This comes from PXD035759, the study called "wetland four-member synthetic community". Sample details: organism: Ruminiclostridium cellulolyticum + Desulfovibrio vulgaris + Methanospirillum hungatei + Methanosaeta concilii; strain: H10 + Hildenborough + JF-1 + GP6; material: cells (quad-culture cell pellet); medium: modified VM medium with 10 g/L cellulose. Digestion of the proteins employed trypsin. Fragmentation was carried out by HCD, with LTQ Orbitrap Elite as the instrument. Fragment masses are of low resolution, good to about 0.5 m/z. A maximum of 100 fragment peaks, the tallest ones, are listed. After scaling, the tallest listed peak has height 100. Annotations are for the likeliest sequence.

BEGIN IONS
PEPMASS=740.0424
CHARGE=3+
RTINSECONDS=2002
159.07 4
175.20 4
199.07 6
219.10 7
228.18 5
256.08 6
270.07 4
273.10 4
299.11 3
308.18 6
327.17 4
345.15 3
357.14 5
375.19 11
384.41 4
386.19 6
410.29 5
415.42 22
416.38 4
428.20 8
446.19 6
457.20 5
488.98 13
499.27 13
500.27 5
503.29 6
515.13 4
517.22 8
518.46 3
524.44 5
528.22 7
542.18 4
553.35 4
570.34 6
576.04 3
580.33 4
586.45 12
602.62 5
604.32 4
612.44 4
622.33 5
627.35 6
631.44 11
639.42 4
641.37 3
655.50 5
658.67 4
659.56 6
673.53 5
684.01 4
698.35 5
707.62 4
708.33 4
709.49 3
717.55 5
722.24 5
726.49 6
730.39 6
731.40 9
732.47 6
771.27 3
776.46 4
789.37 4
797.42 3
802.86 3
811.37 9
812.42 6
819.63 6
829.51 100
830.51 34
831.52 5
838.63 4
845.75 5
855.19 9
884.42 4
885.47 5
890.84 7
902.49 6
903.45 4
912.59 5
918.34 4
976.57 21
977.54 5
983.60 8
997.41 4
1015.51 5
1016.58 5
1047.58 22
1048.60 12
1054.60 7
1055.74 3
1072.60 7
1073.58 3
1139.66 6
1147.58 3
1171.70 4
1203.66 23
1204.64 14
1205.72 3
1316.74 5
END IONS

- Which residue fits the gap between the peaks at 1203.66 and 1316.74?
  Gap: 113.08 | Match: leucine or isoleucine (L/I) | Residue mass: 113.08

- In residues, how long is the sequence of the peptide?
  Its length is 22 residues.

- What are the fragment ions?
  175.20 [y1], 503.29 [y4], 631.44 [y5], 829.51 [y7], 415.42 [y7 2+], 976.57 [y8], 488.98 [y8 2+], 1047.58 [y9], 1203.66 [y11], 1316.74 [y12], 159.07 [b2], 375.19 [b4], 446.19 [b5], 517.22 [b6], 604.32 [b7], 789.37 [b9], 902.49 [b10], 1015.51 [b11], 1072.60 [b12], 1171.70 [b13], 586.45 [b13 2+], 357.14 [b4-H2O], 428.20 [b5-H2O], 884.42 [b10-H2O], 885.47 [b10-NH3], 1054.60 [b12-H2O], 499.27 [b6-H2O or b11-H2O 2+], 830.51 [y7 iso1], 903.45 [b10 iso1], 977.54 [y8 iso1], 1048.60 [y9 iso1], 1055.74 [b12-H2O iso1], 1073.58 [b12 iso1], 1204.64 [y11 iso1]

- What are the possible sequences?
  GTDTAASGQLIGVAM[+15.9949]PTQSLQR
Assignment confidence: secure, 99%

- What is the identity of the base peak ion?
  The ion at m/z 829.51 is y7, corresponding to the last 7 residues (PTQSLQR), charge 1+.

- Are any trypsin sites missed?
  There are none.